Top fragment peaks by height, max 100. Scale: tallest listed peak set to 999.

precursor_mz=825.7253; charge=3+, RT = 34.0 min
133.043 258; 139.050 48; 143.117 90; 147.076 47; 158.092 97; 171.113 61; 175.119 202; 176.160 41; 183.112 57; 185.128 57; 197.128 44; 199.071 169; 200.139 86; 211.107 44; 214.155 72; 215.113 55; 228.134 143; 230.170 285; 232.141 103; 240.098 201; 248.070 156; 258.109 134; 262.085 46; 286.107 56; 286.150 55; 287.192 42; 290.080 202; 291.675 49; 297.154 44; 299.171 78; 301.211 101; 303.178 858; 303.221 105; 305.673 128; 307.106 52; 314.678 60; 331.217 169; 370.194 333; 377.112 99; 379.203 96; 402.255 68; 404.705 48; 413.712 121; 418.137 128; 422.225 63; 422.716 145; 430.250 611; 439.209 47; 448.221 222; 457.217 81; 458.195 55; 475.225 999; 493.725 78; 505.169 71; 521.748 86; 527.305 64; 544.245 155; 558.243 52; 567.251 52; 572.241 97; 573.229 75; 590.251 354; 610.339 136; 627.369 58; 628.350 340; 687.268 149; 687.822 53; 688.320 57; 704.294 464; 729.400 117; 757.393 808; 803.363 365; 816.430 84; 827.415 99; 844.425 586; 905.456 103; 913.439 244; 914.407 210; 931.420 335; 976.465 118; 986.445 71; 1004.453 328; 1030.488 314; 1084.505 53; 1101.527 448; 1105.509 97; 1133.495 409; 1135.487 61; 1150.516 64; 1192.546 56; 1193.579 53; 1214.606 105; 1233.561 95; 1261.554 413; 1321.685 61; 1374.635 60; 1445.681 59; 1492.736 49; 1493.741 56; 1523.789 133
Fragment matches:
m/z 175.119: y1 +R
m/z 232.141: y2 +G
m/z 303.178: y3 +A
m/z 475.225: y5 +GD
m/z 590.251: y6 +N(+0.98)
m/z 704.294: y7 +N
m/z 803.363: y8 +V
m/z 931.420: y9 +Q
m/z 1030.488: y10 +V
m/z 1101.527: y11 +A
m/z 1214.606: y12 +I
m/z 301.211: b1 +(+229.16)-A
m/z 430.250: b2 +E
m/z 527.305: b3 +P
m/z 628.350: b4 +T
m/z 757.393: b5 +E
m/z 844.425: b6 +S
m/z 1004.453: b7 +C(+57.02)
m/z 1133.495: b8 +E
m/z 1261.554: b9 +Q
m/z 1374.635: b10 +I
m/z 1445.681: b11 +A
m/z 158.092: y1-NH3
m/z 215.113: y2-NH3
m/z 286.150: y3-NH3
m/z 457.217: y5-H2O
m/z 458.195: y5-NH3
m/z 572.241: y6-H2O
m/z 573.229: y6-NH3
m/z 687.268: y7-NH3
m/z 1084.505: y11-NH3
m/z 610.339: b4-H2O
m/z 986.445: b7-H2O
m/z 402.255: a2
m/z 729.400: a5
m/z 816.430: a6
m/z 976.465: a7
m/z 1233.561: a9
m/z 143.117: internal-AV-CO
m/z 171.113: internal-AV
m/z 185.128: internal-IA
m/z 200.139: internal-VQ-CO
m/z 228.134: internal-VQ
m/z 240.098: internal-EQ-H2O
m/z 248.070: internal-SC(+57.02)
m/z 258.109: internal-EQ
m/z 262.085: internal-C(+57.02)E-CO
m/z 290.080: internal-C(+57.02)E
m/z 299.171: internal-AVQ
m/z 377.112: internal-ESC(+57.02)
m/z 418.137: internal-C(+57.02)EQ
m/z 505.169: internal-SC(+57.02)EQ
m/z 133.043: Imm-C(cam)
m/z 230.170: whole tag
Likeliest peptide: (+229.16)-AEPTESC(+57.02)EQIAVQVNN(+0.98)GDAGR, confident, 99%
Elemental formula: C97[13C]4H164N29[15N]O40S
Share of listed intensity explained: 74%
Backbone bonds with an ion: 19 of 20
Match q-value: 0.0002
Protein's organism: Homo sapiens

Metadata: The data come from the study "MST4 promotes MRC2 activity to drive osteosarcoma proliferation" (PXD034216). Organism of origin: Homo sapiens. Sample conditions: strain: SaOS-2; material: osteosarcoma cells; tmt mix: MST4 overexpression and empty vector control, three replicates each. Enzyme used for proteolysis: trypsin. These are HCD spectra acquired on Orbitrap Fusion.